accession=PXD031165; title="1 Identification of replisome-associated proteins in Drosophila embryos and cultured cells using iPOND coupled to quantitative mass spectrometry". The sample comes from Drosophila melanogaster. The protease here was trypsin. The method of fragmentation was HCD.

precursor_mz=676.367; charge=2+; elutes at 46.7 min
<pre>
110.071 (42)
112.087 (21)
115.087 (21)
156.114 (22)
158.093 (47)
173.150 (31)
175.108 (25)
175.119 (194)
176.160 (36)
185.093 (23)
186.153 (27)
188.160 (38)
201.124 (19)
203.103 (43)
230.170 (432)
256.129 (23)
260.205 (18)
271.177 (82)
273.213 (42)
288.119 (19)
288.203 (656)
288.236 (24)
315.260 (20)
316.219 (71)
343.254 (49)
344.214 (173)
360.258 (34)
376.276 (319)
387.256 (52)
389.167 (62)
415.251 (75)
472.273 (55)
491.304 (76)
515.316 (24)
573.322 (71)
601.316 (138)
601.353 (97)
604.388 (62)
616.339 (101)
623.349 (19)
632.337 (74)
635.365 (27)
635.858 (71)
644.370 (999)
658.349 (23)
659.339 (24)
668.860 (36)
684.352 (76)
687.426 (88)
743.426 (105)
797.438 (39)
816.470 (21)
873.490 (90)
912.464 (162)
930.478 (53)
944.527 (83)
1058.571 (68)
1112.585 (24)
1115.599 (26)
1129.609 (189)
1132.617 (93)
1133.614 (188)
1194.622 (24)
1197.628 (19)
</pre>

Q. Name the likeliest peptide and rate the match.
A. (tmt)-NAGEM(ox)IDK(tmt) (99%)

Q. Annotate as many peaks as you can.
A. precursor-CH4SO++ 644.37, tag ion 230.17, y1+ 376.28, b1+ 344.21, b7-CH4SO+ 912.46, b4+ 601.32, y6-CH4SO+ 873.49, y4-CH4SO+ 687.43, y7-CH4SO+ 944.53, y2+ 491.30, b5-CH4SO+ 684.35, b2+ 415.25, a4+ 573.32, a1+ 316.22, y3+ 604.39, b3+ 472.27, a2+ 387.26, b6-CH4SO+ 797.44, y5-CH4SO+ 816.47

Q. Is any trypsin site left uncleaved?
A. No.

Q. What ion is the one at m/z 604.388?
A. m/z 604.388, ion y3+, the last 3 residues (IDK), charge 1+.

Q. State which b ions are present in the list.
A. b1, b2, b3 and b4.

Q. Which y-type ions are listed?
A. y1, y2 and y3.